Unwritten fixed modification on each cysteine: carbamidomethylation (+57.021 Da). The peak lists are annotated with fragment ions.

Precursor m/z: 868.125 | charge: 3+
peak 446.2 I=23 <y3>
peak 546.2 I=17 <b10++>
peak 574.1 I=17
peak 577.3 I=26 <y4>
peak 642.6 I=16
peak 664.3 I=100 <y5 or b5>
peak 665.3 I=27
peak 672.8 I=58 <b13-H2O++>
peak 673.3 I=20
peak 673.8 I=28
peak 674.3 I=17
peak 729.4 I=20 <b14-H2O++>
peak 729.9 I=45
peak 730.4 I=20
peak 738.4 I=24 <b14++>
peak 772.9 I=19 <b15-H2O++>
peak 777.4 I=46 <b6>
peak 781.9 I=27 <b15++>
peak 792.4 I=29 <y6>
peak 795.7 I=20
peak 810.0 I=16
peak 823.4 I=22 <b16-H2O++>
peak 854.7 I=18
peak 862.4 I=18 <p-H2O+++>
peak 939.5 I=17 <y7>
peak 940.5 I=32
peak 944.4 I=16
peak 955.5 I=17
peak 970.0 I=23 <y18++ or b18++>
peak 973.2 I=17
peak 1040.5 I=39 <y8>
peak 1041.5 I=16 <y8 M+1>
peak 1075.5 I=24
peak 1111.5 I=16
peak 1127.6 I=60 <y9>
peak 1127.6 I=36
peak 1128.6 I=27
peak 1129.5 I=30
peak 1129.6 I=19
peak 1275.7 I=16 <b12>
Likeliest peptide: KYSVWIGGSILASLSTFQSMWIK
Assignment confidence: 99%
Chemical formula: C123H188N28O32S
Monoisotopic mass: 2601.3665 Da
Matched intensity: 56%
From protein: Actin (O65204)
Measured neutral mass: 2601.353 Da
Order not shown by the fragments: K1-I6, G7-I10, L11-A12, S13-L14, Q18-S19, W21-K23

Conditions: Sample from Euglena gracilis. The sample: strain: NIES-48; material: cells; treatment: aerobic; medium: nitrogen-free modified Cramer-Myers medium pH 3.5; extract: K-epsilon-GG ubiquitin remnant peptide enrichment; method: timsTOF HT, 60 min gradient, DDA. Proteins were proteolysed with trypsin. Fragment masses are of low resolution, good to about 0.5 m/z.